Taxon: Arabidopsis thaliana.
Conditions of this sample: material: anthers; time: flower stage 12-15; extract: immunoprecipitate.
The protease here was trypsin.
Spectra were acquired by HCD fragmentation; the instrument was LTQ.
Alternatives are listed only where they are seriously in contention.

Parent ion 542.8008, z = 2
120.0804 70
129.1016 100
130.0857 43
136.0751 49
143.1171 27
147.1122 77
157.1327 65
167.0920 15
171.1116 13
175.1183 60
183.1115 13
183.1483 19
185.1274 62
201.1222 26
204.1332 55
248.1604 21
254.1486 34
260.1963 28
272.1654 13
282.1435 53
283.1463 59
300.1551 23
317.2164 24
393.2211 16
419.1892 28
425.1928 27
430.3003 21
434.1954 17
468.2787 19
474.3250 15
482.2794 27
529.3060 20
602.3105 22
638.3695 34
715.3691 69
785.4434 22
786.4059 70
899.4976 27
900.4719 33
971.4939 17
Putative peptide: LADFGVLH(+57.02)R
Match confidence: 75%
Identified fragments:
m/z 120.0804: imm. F
m/z 157.1327: a2
m/z 175.1183: y1
m/z 185.1274: b2
m/z 282.1435: b3-H2O
m/z 300.1551: b3
m/z 393.2211: y6²⁺
m/z 419.1892: internal-DFGV
m/z 482.2794: y3
m/z 638.3695: y5
m/z 785.4434: y6
m/z 900.4719: y7
m/z 971.4939: y8